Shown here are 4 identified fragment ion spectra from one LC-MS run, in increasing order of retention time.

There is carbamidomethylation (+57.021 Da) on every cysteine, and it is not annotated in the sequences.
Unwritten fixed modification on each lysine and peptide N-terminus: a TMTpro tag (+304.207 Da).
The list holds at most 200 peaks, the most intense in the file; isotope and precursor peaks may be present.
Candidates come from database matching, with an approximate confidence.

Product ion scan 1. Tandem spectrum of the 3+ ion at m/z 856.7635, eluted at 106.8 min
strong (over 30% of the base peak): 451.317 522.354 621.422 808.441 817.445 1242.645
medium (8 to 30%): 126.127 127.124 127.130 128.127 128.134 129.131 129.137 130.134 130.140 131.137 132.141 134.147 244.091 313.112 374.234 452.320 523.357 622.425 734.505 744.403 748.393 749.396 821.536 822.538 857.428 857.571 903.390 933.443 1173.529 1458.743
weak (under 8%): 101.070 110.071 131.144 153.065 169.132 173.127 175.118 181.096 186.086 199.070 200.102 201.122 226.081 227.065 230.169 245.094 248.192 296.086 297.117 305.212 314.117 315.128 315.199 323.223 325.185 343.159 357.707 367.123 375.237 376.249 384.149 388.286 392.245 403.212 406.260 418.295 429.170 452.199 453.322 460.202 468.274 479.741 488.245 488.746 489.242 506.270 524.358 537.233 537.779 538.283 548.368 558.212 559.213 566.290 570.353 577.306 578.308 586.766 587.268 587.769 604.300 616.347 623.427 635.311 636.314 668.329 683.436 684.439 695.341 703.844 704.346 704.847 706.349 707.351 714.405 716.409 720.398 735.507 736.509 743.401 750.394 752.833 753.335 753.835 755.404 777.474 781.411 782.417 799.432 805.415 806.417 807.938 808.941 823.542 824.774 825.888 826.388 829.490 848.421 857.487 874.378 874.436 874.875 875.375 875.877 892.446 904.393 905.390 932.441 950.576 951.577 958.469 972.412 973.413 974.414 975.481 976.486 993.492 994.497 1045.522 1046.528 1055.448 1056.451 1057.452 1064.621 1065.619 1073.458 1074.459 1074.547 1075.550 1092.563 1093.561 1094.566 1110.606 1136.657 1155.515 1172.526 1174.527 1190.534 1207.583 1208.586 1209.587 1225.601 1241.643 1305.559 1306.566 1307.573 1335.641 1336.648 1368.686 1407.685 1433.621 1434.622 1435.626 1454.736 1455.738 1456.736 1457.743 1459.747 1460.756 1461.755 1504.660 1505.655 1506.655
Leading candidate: TCS[+79.9663]IGSTVDQANESIVAK, 99%
Mods: phosphorylation on S3; Backbone bonds with an ion: 13 of 17; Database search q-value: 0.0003
Labelled peaks:
ion	m/z
immonium Q	101.070
reporter ion	126.127
reporter ion	127.124
reporter ion	127.130
reporter ion	128.127
reporter ion	128.134
reporter ion	129.131
reporter ion	129.137
reporter ion	130.134
reporter ion	130.140
reporter ion	131.137
reporter ion	131.144
reporter ion	132.141
reporter ion	134.147
whole tag	305.212
internal DQA	315.128
internal VDQ	343.159
b1	406.260
internal DQAN	429.170
y1	451.317
y1 13C	452.320
y1 13C2	453.322
y2	522.354
y2 13C	523.357
y2 13C2	524.358
b2	566.290
y3	621.422
y3 13C	622.425
y3 13C2	623.427
b3-H3PO4	635.311
b3-H3PO4 13C	636.314
y16+++	668.329
y4	734.505
y4 13C	735.507
y4 13C2	736.509
b4-H3PO4	748.393
b4-H3PO4 13C	749.396
b4-H3PO4 13C2	750.394
y12-NH3++	781.411
b5-H3PO4	805.415
b5-H3PO4 13C	806.417
y5	821.536
y5 13C	822.538
y5 13C2	823.542
b6-H3PO4	892.446
b5	903.390
b5 13C	904.393
b5 13C2	905.390
y6	950.576
y6 13C	951.577
b6-H2O	972.412
b6-H2O 13C	973.413
b6-H2O 13C2	974.414
b7-H3PO4	993.492
b7-H3PO4 13C	994.497
y7	1064.621
y7 13C	1065.619
b7-H2O	1073.458
b7-H2O 13C	1074.459
b8-H3PO4	1092.563
b8-H2O	1172.526
b8-H2O 13C	1173.529
b8-H2O 13C2	1174.527
b8	1190.534
b9-H3PO4	1207.583
b9	1305.559
b9 13C	1306.566
b9 13C2	1307.573
b10-H3PO4	1335.641
b10-H3PO4 13C	1336.648
b10	1433.621
b10 13C	1434.622
b10 13C2	1435.626
b11	1504.660
b11 13C	1505.655
b11 13C2	1506.655

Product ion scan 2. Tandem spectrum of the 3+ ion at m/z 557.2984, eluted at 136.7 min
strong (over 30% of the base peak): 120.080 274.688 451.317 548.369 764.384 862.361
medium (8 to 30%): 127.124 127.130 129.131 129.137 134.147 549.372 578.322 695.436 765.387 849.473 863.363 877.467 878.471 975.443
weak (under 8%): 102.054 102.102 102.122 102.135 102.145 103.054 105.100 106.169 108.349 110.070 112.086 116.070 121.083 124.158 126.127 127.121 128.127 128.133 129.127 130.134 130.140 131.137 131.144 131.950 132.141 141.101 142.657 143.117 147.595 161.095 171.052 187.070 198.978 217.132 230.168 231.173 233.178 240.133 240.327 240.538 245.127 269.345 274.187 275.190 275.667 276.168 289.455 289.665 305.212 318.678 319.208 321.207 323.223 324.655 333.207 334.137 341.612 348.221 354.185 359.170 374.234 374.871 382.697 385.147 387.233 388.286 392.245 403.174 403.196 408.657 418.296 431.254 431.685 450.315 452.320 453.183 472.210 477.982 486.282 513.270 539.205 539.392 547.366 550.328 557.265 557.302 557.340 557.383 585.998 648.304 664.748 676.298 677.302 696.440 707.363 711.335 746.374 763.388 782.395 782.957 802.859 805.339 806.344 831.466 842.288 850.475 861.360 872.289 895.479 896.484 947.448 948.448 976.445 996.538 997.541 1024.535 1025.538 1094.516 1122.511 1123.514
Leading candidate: S[+79.9663]GFEGLFPK, 95%
Mods: phosphorylation on S1; Backbone bonds with an ion: 7 of 8; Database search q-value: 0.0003
Labelled peaks:
ion	m/z
immonium E	102.054
immonium F	120.080
immonium F 13C	121.083
reporter ion	126.127
reporter ion	127.121
reporter ion	127.124
reporter ion	127.130
reporter ion	128.127
reporter ion	128.133
reporter ion	129.127
reporter ion	129.131
reporter ion	129.137
reporter ion	130.134
reporter ion	130.140
reporter ion	131.137
reporter ion	131.144
reporter ion	132.141
reporter ion	134.147
internal EG	187.070
internal FP-CO	217.132
internal FP	245.127
y2++	274.688
y2++ 13C	275.190
whole tag	305.212
internal GFE	334.137
y3++	348.221
b2-H3PO4	431.254
y1	451.317
y1 13C	452.320
b1	472.210
y2	548.369
y2 13C	549.372
b3-H3PO4	578.322
a3	648.304
b3	676.298
b3 13C	677.302
y3	695.436
y3 13C	696.440
b4-H3PO4	707.363
b5-H3PO4	764.384
b5-H3PO4 13C	765.387
b4	805.339
b4 13C	806.344
b5	862.361
b5 13C	863.363
b6-H3PO4	877.467
b6-H3PO4 13C	878.471
a6	947.448
a6 13C	948.448
b6	975.443
b6 13C	976.445
b7-H3PO4	1024.535
b7-H3PO4 13C	1025.538
a7	1094.516
b7	1122.511
b7 13C	1123.514

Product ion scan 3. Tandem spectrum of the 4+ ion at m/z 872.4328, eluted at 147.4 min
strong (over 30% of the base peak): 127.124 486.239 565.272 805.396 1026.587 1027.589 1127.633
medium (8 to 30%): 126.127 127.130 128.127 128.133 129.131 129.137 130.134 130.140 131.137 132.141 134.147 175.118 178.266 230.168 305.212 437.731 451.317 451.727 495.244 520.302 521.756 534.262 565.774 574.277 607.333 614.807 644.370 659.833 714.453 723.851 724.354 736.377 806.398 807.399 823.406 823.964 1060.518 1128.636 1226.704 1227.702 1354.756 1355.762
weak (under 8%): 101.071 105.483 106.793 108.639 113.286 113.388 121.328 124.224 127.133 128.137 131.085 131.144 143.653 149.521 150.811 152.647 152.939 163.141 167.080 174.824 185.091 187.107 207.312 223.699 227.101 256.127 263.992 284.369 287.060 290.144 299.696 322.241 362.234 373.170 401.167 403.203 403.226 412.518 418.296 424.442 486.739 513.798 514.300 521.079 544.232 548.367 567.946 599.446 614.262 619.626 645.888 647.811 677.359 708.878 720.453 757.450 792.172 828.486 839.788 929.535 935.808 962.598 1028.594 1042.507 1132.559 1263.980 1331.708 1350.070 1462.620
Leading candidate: GSASES[+79.9663]PSASVAEATTTDVQVTPTALLQLDR, 95%
Mods: phosphorylation on S6; Backbone bonds with an ion: 15 of 30
Labelled peaks:
ion	m/z
immonium Q	101.071
reporter ion	126.127
reporter ion	127.124
reporter ion	127.130
reporter ion	127.133
reporter ion	128.127
reporter ion	128.133
reporter ion	128.137
reporter ion	129.131
reporter ion	129.137
reporter ion	130.134
reporter ion	130.140
reporter ion	131.137
reporter ion	131.144
reporter ion	132.141
reporter ion	134.147
y1	175.118
internal PSA	256.127
y2	290.144
whole tag	305.212
b1	362.234
internal AEAT	373.170
y3	403.226
y9++	513.798
y9++ 13C	514.300
b3	520.302
b4	607.333
y5	644.370
b5	736.377
y6	757.450
b6-H3PO4	805.396
b6-H3PO4 13C	806.398
y7	828.486
y8	929.535
y9	1026.587
y9 13C	1027.589
y9 13C2	1028.594
b9-H3PO4	1060.518
y10	1127.633
y10 13C	1128.636
y11	1226.704
y11 13C	1227.702
y12	1354.756
y12 13C	1355.762

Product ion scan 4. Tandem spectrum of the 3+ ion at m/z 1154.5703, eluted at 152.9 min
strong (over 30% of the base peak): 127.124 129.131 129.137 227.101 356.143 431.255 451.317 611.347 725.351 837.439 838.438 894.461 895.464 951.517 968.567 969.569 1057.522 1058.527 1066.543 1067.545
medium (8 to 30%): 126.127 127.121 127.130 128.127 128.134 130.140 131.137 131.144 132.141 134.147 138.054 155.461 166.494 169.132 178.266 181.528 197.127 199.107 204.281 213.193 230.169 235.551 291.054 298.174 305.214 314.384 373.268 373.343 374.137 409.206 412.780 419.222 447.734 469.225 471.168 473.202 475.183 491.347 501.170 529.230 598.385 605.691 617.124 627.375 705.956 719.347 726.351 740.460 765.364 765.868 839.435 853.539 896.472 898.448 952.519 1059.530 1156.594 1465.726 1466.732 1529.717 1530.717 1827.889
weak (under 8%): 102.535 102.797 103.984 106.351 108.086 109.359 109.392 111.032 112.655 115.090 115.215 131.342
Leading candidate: GS[+79.9663]PVLLDPEELTPVTPM[+15.9949]EVYGPECK, 98%
Mods: phosphorylation on S2 and oxidation on M17; Backbone bonds with an ion: 12 of 24; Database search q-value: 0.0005
Labelled peaks:
ion	m/z
reporter ion	126.127
reporter ion	127.121
reporter ion	127.124
reporter ion	127.130
reporter ion	128.127
reporter ion	128.134
reporter ion	129.131
reporter ion	129.137
reporter ion	130.140
reporter ion	131.137
reporter ion	131.144
reporter ion	132.141
reporter ion	134.147
internal PV-CO	169.132
internal PV	197.127
internal TP	199.107
internal PE	227.101
internal TPV	298.174
whole tag	305.214
internal PEE	356.143
internal PM[+15.9949]E	374.137
y4++	419.222
b2-H3PO4	431.255
y5++	447.734
y1	451.317
internal PEEL	469.225
internal DPEE	471.168
internal PM[+15.9949]EV	473.202
internal TPM[+15.9949]E	475.183
b2	529.230
y2	611.347
b4-H3PO4	627.375
b4	725.351
b4 13C	726.351
b5-H3PO4	740.460
y10++	765.364
y10++ 13C	765.868
y4	837.439
b5	838.438
b5 13C	839.435
b6-H3PO4	853.539
y5	894.461
y5 13C	895.464
y5 13C2	896.472
b6	951.517
b6 13C	952.519
b7-H3PO4	968.567
b7-H3PO4 13C	969.569
y6	1057.522
y6 13C	1058.527
y6 13C2	1059.530
b7	1066.543
b7 13C	1067.545
y7	1156.594
y10-CH4SO	1465.726
y10-CH4SO 13C	1466.732
y10	1529.717
y10 13C	1530.717

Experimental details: Phosphoproteomics runs (pSer/pThr/pTyr) of TMT-labelled multiplexed samples, acquired in several TMT batches, each fractionated before LC-MS. Sample details: fraction: 6. Protease used: trypsin. The experiment used HCD for fragmentation.